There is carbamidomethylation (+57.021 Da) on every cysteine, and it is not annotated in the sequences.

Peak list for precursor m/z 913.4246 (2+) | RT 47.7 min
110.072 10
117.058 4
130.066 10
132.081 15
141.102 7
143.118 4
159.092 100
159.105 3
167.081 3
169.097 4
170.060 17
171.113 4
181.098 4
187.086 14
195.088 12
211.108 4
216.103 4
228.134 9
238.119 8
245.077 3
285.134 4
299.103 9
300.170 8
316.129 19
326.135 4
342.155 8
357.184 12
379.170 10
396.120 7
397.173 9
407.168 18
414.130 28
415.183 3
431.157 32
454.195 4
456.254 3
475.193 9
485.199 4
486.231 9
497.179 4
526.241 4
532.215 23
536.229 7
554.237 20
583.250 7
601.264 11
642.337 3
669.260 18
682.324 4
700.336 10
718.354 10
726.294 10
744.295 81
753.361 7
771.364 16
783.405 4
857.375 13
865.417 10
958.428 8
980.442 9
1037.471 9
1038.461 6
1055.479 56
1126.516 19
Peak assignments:
ion	m/z
y4	475.193
y5 +G	532.215
y7 +PD	744.295
y8 +L	857.375
y9 +T	958.428
y10 +P	1055.479
y11 +A	1126.516
b2 +GL	171.113
b4 +WE	486.231
b5 +D	601.264
b6 +V	700.336
b7 +A	771.364
y10-H2O	1037.471
b5-H2O	583.250
b6-H2O	682.324
b7-H2O	753.361
a2	143.118
int(AP-CO)	141.102
int(AP)	169.097
int(GH)	195.088
int(ED)	245.077
int(HF)	285.134
int(LW)	300.170
int(WE)	316.129
int(GHF)	342.155
int(PDGH)	407.168
int(EDVA)	415.183
int(WED)	431.157
int(PDGHF)	554.237
int(PDGHFD)	669.260
Imm-H	110.072
Imm-W	159.092
Hits:
1. GLWEDVAPTLPDGHFDG (prob. 0.99)
PTMs: none | Precursor error: +1.5 ppm | Cleavages seen: 10 of 16 | Protein match: Guanidinoacetate N-methyltransferase (GAMT, Q14353) | Protein positions: 115-131 | Species: Homo sapiens | Observed mass: 1824.835 Da | Residues the ladder does not order: G1-L2, W3-E4, P11-D12, H14-G17

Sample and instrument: The sample is from Homo sapiens. For these spectra the fragmentation method was HCD.